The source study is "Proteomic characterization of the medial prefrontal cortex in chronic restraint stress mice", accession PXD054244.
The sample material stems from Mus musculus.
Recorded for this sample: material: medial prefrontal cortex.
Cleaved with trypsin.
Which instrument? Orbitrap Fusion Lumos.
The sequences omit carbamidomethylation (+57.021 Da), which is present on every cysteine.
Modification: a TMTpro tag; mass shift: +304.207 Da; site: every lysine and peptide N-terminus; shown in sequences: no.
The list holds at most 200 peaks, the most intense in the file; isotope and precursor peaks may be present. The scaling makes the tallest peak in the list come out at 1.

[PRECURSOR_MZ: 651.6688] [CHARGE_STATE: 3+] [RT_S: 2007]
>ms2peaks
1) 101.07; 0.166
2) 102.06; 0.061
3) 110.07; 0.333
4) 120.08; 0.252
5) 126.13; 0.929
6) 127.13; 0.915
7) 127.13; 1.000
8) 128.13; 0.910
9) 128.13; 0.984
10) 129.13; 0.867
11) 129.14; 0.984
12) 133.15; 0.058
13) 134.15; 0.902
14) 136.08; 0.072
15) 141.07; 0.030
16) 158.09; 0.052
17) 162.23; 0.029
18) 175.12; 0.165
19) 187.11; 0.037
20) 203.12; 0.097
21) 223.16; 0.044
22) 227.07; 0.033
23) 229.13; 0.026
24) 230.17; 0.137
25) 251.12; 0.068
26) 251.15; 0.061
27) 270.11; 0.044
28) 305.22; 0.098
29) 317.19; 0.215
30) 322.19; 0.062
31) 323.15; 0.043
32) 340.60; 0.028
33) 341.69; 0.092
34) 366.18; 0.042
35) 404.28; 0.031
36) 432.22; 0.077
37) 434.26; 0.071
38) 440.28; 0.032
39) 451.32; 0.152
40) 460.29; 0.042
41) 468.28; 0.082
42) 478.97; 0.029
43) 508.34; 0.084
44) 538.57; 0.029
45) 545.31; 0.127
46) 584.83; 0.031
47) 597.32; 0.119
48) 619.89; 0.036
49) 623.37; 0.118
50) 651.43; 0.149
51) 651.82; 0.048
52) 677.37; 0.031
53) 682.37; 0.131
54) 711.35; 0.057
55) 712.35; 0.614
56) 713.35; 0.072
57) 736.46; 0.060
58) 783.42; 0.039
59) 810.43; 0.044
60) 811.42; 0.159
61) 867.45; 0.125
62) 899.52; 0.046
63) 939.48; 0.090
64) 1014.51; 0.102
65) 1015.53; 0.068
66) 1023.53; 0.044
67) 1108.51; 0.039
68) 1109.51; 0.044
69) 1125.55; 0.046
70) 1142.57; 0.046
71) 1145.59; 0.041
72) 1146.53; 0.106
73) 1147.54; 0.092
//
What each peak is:
- y1 +R, 175.12
- y3 +AA, 317.19
- y4 +D, 432.22
- y5 +L, 545.31
- y6 +H, 682.37
- y6++, 341.69
- y7 +Q, 810.43
- y8 +G, 867.45
- y9 +F, 1014.51
- y10 +Q, 1142.57
- b1 +Y, 468.28
- b2 +E, 597.32
- b3 +D, 712.35
- b4 +V, 811.42
- b5 +Q, 939.48
- y1-NH3, 158.09
- y2-NH3, 229.13
- b7-H2O, 1125.55
- a1, 440.28
- a4, 783.42
- internal HL-CO, 223.16
- internal HL, 251.15
- internal GQH, 323.15
- internal HLD, 366.18
- Imm-Q, 101.07
- Imm-E, 102.06
- Imm-H, 110.07
- Imm-F, 120.08
- Imm-Y, 136.08
- whole tag, 305.22
- reporter ion, 126.13
- reporter ion, 127.13
- reporter ion, 127.13
- reporter ion, 128.13
- reporter ion, 128.13
- reporter ion, 129.13
- reporter ion, 129.14
- reporter ion, 133.15
- reporter ion, 134.15
- b3 M+1, 713.35
Plausible peptides:
* YEDVQFGQHLDAAR (high, 99%)
PTMs: only the fixed ones | Molecular formula: C80[13C]7H130N22[15N]2O27 | Calculated monoisotopic mass: 1951.9713 Da | Mass error: +6.8 ppm | Share of listed intensity explained: 85% | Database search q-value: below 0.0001 | Species: Mus musculus | Precursor neutral mass: 1951.985 Da